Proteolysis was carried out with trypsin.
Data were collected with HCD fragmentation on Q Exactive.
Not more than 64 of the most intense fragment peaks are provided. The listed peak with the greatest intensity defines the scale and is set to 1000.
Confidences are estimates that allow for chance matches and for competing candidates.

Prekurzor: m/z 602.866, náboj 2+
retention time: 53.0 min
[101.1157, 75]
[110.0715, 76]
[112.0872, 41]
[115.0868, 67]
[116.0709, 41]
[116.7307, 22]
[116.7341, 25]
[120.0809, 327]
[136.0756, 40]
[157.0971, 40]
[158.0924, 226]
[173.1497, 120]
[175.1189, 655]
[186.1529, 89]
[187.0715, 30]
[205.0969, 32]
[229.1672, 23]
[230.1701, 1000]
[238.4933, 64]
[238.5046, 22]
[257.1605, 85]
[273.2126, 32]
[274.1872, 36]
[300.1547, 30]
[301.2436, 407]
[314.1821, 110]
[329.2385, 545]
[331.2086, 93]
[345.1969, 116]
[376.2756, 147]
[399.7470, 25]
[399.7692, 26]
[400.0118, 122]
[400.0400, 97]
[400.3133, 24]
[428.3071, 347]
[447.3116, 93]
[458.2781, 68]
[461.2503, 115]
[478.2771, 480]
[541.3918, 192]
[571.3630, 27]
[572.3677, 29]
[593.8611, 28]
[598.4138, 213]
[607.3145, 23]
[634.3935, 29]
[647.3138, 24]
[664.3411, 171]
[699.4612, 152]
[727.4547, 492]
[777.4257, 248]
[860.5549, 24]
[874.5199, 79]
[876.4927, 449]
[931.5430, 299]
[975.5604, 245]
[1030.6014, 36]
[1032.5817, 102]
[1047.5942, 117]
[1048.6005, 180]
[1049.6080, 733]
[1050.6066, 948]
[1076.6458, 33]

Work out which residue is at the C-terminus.
It is arginine (R).

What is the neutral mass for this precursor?
(m/z − 1.00728) × 2 = 1203.717 Da.

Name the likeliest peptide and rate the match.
{"[TMT6plex]-VVLGEFGVR": "high, 99%"}

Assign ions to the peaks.
230.1701 = tag ion, 175.1189 = y1, 329.2385 = b1, 727.4547 = b5, 478.2771 = y4, 876.4927 = y8, 301.2436 = a1, 428.3071 = b2, 120.0809 = imm. F, 931.5430 = b7, 777.4257 = y7, 158.0924 = y1-NH3, 598.4138 = b4, 541.3918 = b3, 664.3411 = y6, 699.4612 = a5, 461.2503 = y4-NH3, 314.1821 = y3-NH3, 331.2086 = y3, 257.1605 = y2-NH3, 874.5199 = b6, 112.0872 = imm. R-NH3, 157.0971 = GV internal, 274.1872 = y2, 205.0969 = FG internal, 300.1547 = LGE internal, 187.0715 = GE internal, 593.8611 = parent-H2O 2+, 400.3133 = a2, 647.3138 = y6-NH3, 607.3145 = y5

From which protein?
DNA-directed RNA polymerases I and III subunit RPAC1 (Polr1c, A6JIS7), residues 14 to 22.